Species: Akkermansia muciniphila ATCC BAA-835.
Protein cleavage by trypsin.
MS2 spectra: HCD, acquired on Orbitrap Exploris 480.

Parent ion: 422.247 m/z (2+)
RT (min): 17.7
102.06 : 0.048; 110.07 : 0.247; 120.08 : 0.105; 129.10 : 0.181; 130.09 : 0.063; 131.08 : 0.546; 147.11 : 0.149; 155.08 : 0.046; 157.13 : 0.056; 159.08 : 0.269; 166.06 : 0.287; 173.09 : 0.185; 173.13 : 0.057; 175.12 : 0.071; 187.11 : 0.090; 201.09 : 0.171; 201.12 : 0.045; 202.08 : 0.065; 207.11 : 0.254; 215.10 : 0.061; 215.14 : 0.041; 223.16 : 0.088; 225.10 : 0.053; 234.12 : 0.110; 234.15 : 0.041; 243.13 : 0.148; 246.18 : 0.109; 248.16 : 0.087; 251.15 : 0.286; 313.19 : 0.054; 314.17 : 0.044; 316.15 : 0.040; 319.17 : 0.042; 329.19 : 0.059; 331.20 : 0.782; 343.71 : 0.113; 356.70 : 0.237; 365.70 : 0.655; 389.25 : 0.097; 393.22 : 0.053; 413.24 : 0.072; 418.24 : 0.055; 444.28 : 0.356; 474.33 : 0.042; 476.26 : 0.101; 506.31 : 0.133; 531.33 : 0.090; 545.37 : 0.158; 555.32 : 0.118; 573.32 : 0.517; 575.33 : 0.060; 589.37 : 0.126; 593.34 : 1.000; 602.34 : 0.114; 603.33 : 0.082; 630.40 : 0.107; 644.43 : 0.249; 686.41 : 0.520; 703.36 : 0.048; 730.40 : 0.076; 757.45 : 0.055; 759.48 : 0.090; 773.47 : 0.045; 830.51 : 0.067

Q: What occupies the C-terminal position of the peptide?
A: Arginine (R)

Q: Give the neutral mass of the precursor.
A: (m/z − 1.00728) × 2 = 842.479 Da.

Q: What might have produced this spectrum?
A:
1. IHSLFAR (99%)

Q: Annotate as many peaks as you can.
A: y5+ 593.34, y6++ 365.70, b2+ 251.15, Imm-H 110.07, y6-H2O++ 356.70, y4+ 506.31, Imm-F 120.08, a2+ 223.16, y6+ 730.40, prec-H2O++ 413.24, y1+ 175.12, y5-H2O+ 575.33, y3+ 393.22
Further peaks fit a co-eluting peptide: SAIELPSK (2+, m/z 422.74): y1+ 147.11, b2+ 159.08, y3+ 331.20, y4+ 444.28, y5+ 573.32, y6+ 686.41, y7+ 757.45